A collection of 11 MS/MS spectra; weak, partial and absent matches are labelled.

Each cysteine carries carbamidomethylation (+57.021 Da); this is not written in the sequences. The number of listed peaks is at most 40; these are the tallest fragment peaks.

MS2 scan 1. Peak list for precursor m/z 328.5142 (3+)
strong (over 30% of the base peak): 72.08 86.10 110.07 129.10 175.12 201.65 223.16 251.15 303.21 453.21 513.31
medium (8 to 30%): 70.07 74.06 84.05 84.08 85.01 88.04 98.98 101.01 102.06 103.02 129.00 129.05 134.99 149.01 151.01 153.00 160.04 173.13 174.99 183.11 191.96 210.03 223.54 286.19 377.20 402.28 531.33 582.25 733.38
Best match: HLSDEVKR [99%]
Modifications: none
Calculated mass: 982.5196 Da
Protein: Large ribosomal subunit protein uL3 (RPL3, P14126)
Residues: 109-116
Ions assigned:
Imm-H 110.07
Imm-V 72.08
y1 175.12
y2 303.21
b2 251.15
Imm-L/I 86.10
y4-H2O 513.31
b4 453.21
y3++ 201.65
a2 223.16
Imm-E 102.06
y6 733.38
Imm-K-NH3 84.08
y3 402.28
b5 582.25
Imm-D 88.04
Imm-E-H2O 84.05
y2-NH3 286.19
y4 531.33

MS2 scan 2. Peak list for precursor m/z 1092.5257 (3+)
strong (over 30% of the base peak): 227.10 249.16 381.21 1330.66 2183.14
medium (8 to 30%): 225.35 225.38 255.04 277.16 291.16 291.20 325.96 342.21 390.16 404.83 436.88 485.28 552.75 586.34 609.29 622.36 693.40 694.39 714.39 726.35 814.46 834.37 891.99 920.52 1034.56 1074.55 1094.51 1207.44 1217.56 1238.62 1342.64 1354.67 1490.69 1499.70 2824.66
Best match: YLPEYSEDNRLLICGPDGM(ox)NNLALQYAK selected as M+2 [80%] / YLPEYSEDN(deam)RLLICGPDGM(ox)NNLALQYAK selected as M+1 [5%]
The extra dalton could be deamidation or an isotope peak.
Protein: Plasma membrane-associated coenzyme Q6 reductase PGA3 (PGA3, Q12746)
Residues: 265-292
Ions assigned (first sequence):
a2 249.16
y3 381.21
y6 693.40
y5 622.36
y11 1238.62
y15++ 834.37
y8 920.52
int(PEY) 390.16
y14-NH3 1490.69
b2 277.16
y9 1034.56

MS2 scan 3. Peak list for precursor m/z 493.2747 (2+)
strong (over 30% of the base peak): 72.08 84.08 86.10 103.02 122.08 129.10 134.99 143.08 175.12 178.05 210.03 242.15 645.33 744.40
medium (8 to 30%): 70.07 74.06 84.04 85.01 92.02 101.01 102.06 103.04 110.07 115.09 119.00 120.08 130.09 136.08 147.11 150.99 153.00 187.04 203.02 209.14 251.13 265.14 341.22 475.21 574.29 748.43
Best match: (carb)-VVVAADVNR [85%] / something else [15%]
Modifications: carbamylation on the N-terminus
Calculated mass: 984.5352 Da
Protein: C-1-tetrahydrofolate synthase, cytoplasmic (ADE3, P07245)
Residues: 594-602
Ions assigned:
Imm-V 72.08
b1 143.08
b2 242.15
y6 645.33
y1 175.12
y7 744.40
a1 115.09
y5 574.29
b3 341.22

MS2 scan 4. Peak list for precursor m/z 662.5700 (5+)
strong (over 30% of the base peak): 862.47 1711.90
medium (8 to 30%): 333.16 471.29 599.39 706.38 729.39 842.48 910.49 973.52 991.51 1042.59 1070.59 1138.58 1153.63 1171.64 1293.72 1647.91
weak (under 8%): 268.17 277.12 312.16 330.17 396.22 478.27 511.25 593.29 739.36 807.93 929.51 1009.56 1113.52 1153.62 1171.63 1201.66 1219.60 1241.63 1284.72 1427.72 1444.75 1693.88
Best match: SLPVKEFQIIDTLLPGLQDEVM(ox)NIKPVQK [90%]
Modifications: oxidation on M22
Calculated mass: 3307.8102 Da
Protein: Small ribosomal subunit protein uS5 (RPS2, P25443)
Residues: 60-88
Ions assigned:
y15 1711.90
y4 471.29
y15-CH4SO 1647.91
b9 1042.59
y5 599.39
int(PVKEFQ) 729.39
int(IDT-H2O) 312.16
b8 929.51
y12 1444.75
int(PGLQ) 396.22
y12-NH3 1427.72
int(IDT) 330.17
int(PGLQD) 511.25
int(LPG) 268.17
y15-H2O 1693.88
y10 1201.66
y14++ 807.93

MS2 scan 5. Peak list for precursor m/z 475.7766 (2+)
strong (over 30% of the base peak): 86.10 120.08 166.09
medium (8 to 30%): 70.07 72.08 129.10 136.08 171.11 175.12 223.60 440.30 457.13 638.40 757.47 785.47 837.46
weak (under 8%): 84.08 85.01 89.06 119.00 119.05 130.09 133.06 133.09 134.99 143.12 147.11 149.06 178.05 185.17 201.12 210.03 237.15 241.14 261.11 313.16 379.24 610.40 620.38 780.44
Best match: LGLRPTFF [98%]
Modifications: none
Calculated mass: 949.5385 Da
Protein: CTP synthase 1 (URA7, P28274)
Residues: 457-464
Ions assigned:
Imm-F 120.08
Imm-L/I 86.10
y1 166.09
a7 757.47
y7 837.46
b6 638.40
Imm-P 70.07
b7 785.47
b2 171.11
b4 440.30
b6-H2O 620.38
y6 780.44
y2 313.16
a2 143.12

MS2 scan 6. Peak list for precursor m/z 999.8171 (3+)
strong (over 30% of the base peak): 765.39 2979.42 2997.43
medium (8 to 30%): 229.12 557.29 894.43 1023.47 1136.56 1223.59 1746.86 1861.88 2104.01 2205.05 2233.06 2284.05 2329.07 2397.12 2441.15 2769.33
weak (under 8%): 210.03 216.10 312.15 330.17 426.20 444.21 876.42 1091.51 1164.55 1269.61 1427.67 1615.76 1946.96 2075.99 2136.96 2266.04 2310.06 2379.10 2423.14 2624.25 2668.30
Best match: DLTNLLFETALLTSGFSLEEPTSFASR plus a calcium ion in place of two protons (+37.947 Da), site not determined [90%]
Protein: ATP-dependent molecular chaperone HSC82 (HSC82, P15108)
Residues: 637-663
Ions assigned:
parent 2997.43
y7 765.39
y22 2441.15
y9 1023.47
y8 894.43
y25 2769.33
y11 1223.59
b5 557.29
b19 2104.01
b20 2233.06
b2 229.12
y10 1136.56
b17 1861.88
a20 2205.05
b4-H2O 426.20
y15 1615.76
b4 444.21
y21-H2O 2310.06
y22-H2O 2423.14
y21++ 1164.55
b3 330.17
y13 1427.67
y8-H2O 876.42
b3-H2O 312.15
b11 1269.61
y24 2668.30
int(TN) 216.10

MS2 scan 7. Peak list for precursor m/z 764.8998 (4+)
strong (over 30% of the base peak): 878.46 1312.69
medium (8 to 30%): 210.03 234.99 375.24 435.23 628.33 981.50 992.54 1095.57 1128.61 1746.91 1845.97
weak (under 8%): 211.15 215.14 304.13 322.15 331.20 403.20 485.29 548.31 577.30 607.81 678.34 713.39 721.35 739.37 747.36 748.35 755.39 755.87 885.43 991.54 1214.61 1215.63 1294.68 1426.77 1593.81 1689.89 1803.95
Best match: ASPLPASKRPEPAPSFNVDPLEQPAEPSK [60%] / something else [40%]
Ions assigned:
y6 628.33
b19++ 981.50
y10 1095.57
y3 331.20
y7-NH3 739.37
y8 885.43

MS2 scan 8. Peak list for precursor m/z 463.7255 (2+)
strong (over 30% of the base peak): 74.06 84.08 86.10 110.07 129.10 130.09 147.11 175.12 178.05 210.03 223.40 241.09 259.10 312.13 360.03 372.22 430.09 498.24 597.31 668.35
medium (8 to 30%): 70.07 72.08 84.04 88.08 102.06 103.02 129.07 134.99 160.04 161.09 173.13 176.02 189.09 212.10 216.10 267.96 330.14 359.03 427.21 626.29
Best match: (carb)-GGTAVAHDR [85%] / something else [15%]
Modifications: carbamylation on the N-terminus
Calculated mass: 925.4366 Da
Protein: ATP-dependent 6-phosphofructokinase subunit alpha (PFK1, P16861)
Residues: 492-500
Ions assigned:
y4 498.24
y1 175.12
y5 597.31
b3-H2O 241.09
b4-H2O 312.13
Imm-H 110.07
Imm-T 74.06
y6 668.35
b3 259.10
y3 427.21
Imm-V 72.08
b4 330.14

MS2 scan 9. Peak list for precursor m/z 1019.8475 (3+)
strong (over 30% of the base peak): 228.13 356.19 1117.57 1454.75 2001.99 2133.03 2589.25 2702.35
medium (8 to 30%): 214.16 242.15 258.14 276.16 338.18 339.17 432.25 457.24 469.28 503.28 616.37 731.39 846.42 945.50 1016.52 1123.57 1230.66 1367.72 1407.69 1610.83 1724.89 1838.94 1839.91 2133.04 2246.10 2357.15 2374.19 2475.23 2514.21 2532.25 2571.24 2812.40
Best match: NLQLGGTQIMYNNGVSHLTAVDDLAGVEK [99%]
Modifications: none
Calculated mass: 3056.5237 Da
Protein: Acetyl-CoA carboxylase (ACC1, Q00955)
Residues: 1774-1802
Ions assigned:
y25 2589.25
b3 356.19
y20 2133.03
y26 2702.35
y19 2001.99
y14 1454.75
y11 1117.57
b2 228.13
y4 432.25
y8 846.42
y6 616.37
y21 2246.10
y25-H2O 2571.24
y12 1230.66
y10 1016.52
y16 1610.83
y13 1367.72
b3-NH3 339.17
y7 731.39
int(LQ) 242.15
y24 2532.25
y5 503.28
y21++ 1123.57
b4 469.28
y9 945.50
y22-NH3 2357.15
y22 2374.19
int(LQ-CO) 214.16
y17 1724.89
y2 276.16
y23 2475.23
y24-H2O 2514.21
y27-H2O 2812.40
y2-H2O 258.14
y18 1838.94
b3-H2O 338.18

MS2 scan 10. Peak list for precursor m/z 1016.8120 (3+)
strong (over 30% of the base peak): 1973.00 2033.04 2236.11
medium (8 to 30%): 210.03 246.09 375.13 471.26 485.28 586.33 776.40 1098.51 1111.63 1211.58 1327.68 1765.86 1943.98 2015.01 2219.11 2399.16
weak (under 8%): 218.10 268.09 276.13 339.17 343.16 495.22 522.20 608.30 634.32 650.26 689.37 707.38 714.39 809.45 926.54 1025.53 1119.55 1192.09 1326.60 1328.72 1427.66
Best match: NMEFQYPGTSKPQITDINFQCSLSSR [90%]
Modifications: only the fixed ones
Calculated mass: 3047.4117 Da
Protein: Elongation factor 3A (YEF3, P16521)
Residues: 671-696
Ions assigned:
y20 2236.11
b3 375.13
y15 1765.86
b2 246.09
y21 2399.16
int(PGTSK) 471.26
y9 1098.51
y10 1211.58
y20-NH3 2219.11
b4 522.20
b5 650.26
a2 218.10
y11 1326.60
int(DIN) 343.16
y12 1427.66

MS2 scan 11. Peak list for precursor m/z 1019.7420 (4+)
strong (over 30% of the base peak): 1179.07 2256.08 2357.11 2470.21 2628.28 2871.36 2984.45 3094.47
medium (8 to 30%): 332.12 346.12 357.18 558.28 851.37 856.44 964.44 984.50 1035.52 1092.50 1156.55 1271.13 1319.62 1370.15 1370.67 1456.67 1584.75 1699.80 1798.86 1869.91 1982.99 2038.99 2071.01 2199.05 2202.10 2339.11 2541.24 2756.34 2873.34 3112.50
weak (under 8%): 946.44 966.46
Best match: IVTEDCFLQIDQSAITGESLAAEKHYGDEVFSSSTVK selected as M+1 [25%] / something else [75%]
Ions assigned:
b31+++ 1156.55
y20++ 1092.50
y18++ 984.50
b25-H2O++ 1370.15
b25-NH3++ 1370.67
b5 558.28
y9-NH3 966.46

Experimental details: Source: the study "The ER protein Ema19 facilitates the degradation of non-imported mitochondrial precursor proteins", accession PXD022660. The study covers Chlamydomonas reinhardtii and Saccharomyces cerevisiae. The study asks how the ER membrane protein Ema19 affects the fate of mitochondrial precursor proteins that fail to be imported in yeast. Yeast grown in full glucose medium, glass-bead lysis, GFP-Trap pull-down, on-bead trypsin digest, C18 stage tips; 30 cm C18 column, 90 min gradient, Q Exactive HF, data-dependent top15 HCD. The proteins were cleaved with trypsin. These spectra were measured on Q Exactive HF. Fragments with a clear isotope pattern were recalculated as singly charged ions.